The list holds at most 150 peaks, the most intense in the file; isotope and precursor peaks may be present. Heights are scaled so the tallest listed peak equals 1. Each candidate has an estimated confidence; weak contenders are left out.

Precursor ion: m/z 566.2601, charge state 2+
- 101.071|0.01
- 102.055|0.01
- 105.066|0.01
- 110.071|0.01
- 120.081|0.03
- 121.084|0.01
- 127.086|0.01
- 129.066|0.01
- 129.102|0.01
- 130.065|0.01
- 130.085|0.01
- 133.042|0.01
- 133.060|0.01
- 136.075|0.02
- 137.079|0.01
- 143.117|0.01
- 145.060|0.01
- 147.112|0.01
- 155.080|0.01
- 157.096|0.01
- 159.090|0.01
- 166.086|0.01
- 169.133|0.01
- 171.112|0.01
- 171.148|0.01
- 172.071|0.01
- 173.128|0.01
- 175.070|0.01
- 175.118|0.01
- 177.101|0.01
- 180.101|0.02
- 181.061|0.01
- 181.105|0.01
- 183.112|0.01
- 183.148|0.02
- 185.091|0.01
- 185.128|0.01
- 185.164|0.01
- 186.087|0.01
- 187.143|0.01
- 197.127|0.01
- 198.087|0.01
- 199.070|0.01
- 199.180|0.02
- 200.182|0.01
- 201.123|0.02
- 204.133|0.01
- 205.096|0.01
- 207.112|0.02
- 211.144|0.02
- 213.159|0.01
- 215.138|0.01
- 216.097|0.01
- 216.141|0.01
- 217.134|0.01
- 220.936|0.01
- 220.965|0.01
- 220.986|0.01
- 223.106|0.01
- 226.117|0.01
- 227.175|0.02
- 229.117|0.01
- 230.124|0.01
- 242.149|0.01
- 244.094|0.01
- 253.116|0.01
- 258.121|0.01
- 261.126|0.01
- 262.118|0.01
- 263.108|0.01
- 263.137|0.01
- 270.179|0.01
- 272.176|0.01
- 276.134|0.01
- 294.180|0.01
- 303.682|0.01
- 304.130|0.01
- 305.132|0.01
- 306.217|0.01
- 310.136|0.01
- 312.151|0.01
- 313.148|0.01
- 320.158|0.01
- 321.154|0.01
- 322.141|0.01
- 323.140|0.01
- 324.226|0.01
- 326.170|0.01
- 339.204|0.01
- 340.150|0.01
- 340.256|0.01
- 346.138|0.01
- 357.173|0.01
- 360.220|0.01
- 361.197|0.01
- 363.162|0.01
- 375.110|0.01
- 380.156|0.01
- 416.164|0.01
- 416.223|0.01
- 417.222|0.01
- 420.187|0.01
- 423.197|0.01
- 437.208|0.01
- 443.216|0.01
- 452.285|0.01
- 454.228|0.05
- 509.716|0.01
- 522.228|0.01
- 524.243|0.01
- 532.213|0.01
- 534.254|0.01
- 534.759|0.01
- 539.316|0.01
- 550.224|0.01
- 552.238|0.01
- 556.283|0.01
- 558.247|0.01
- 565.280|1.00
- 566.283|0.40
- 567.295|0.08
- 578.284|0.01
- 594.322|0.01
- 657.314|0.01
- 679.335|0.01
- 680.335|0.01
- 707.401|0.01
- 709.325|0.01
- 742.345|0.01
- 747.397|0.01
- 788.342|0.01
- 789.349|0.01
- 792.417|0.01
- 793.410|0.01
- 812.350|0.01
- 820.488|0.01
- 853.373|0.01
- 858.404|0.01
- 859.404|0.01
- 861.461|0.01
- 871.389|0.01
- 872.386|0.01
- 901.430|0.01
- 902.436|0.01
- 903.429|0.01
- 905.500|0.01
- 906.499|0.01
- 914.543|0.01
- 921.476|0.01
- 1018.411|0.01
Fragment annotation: 166.086 y1 | 263.137 y2 | 320.158 y3 | 556.283 y5 | 742.345 y7 | 871.389 y8 | 1018.411 y9 | 509.716 y9^2+ | 261.126 b2 | 812.350 b7 | 853.373 y8-H2O | 197.127 b2-CH4SO | 326.170 b3-CH4SO | 902.436 b9-CH4SO | 102.055 imm E | 110.071 imm H | 120.081 imm F | 121.084 imm F M+1 | 872.386 y8 M+1
Interpretation: LM[Oxidation]EGEHVGPF (0.70) or something unlisted (0.30)
Observed mass: 1130.506 Da

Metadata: The sample analysed here came from Arabidopsis thaliana. Anthers at flower stages 12-15 were collected; proteins were immunoprecipitated via the FLAG or GFP tag and analysed by LC-MS/MS on an LTQ instrument. Conditions of this sample: material: anthers; time: flower stage 12-15; genotype: wild type; extract: anti-FLAG immunoprecipitation. The enzyme used for digestion was trypsin. Tandem mass spectra were obtained on LTQ by means of HCD fragmentation.